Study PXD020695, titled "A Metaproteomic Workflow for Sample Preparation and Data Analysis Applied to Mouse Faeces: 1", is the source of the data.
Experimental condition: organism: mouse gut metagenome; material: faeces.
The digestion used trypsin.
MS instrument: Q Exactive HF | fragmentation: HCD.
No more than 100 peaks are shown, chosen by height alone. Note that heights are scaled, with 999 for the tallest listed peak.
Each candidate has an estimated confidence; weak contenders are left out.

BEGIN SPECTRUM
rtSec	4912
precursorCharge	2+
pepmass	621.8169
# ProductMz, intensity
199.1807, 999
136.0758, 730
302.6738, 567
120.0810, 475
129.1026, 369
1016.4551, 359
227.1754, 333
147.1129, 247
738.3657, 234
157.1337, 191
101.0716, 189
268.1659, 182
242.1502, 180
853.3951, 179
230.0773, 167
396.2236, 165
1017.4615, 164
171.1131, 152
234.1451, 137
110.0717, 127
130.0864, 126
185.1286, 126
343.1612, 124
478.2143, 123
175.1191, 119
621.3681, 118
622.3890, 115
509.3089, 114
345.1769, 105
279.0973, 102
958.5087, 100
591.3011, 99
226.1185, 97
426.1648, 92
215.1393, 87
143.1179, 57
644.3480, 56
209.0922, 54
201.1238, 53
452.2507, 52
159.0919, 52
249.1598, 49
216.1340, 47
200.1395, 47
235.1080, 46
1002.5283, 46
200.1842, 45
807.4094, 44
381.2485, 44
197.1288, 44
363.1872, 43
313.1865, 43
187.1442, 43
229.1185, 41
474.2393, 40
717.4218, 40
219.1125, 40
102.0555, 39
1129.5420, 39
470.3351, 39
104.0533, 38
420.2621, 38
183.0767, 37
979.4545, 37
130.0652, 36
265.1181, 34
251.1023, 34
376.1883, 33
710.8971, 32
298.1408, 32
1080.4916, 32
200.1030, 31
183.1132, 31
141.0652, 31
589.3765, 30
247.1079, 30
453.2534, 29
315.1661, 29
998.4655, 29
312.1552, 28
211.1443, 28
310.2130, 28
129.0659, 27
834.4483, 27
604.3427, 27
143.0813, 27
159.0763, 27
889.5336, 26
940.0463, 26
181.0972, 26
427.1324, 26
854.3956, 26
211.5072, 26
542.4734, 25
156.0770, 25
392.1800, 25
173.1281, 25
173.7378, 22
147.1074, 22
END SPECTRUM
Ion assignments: 199.1807 -> a2, 136.0758 -> imm Y, 120.0810 -> imm F, 129.1026 -> y1-H2O, 1016.4551 -> y8, 227.1754 -> b2, 147.1129 -> y1, 738.3657 -> y6, 853.3951 -> y7, 1017.4615 -> y8 isotope, 234.1451 -> y2, 130.0864 -> y1-NH3, 478.2143 -> y4, 345.1769 -> y3-H2O, 279.0973 -> int(YD), 591.3011 -> y5, 426.1648 -> int(YDF), 201.1238 -> int(LD-CO), 216.1340 -> y2-H2O, 200.1842 -> a2 isotope, 363.1872 -> y3, 229.1185 -> int(LD), 1129.5420 -> y9, 251.1023 -> int(YD-CO), 376.1883 -> int(DFL), 854.3956 -> y7 isotope, 392.1800 -> int(LYD)
Ranking:
1. ILYDFLDQ(+0.98)SK	99%
Modifications: deamidation on Q8
Monoisotopic mass: 1241.6180 Da
Bond coverage: 9 of 9
Observed mass: 1241.619 Da